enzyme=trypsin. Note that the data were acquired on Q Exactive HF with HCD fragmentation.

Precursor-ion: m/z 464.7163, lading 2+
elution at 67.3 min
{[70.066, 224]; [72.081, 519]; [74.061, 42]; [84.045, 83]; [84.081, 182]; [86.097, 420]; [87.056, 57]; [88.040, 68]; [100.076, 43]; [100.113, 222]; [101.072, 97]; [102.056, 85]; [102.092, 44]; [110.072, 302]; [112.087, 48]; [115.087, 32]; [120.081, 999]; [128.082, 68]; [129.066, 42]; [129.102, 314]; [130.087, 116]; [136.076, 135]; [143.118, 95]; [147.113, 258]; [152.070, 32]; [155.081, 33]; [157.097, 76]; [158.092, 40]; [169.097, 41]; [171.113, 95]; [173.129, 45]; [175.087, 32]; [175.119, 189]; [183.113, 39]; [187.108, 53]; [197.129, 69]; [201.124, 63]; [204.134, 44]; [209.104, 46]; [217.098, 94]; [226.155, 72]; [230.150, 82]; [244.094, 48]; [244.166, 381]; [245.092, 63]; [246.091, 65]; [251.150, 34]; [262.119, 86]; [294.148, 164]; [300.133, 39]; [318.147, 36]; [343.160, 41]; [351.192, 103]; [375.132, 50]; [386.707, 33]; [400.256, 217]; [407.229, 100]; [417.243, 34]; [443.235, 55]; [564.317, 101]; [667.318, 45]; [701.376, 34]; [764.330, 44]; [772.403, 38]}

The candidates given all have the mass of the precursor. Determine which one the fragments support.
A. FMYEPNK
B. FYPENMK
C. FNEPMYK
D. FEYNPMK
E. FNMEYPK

Best fit: E

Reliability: strong, 95%
Peaks accounted for: 70.066 (P immonium); 84.045 (E-H2O immonium); 84.081 (K-NH3 immonium); 87.056 (N immonium); 102.056 (E immonium); 120.081 (F immonium); 129.102 (y1-H2O); 130.087 (y1-NH3); 136.076 (Y immonium); 147.113 (y1); 226.155 (y2-H2O); 244.166 (y2); 245.092 (b2-NH3); 262.119 (b2); 375.132 (internal-NME); 407.229 (y3); 667.318 (y5); 764.330 (y6-NH3)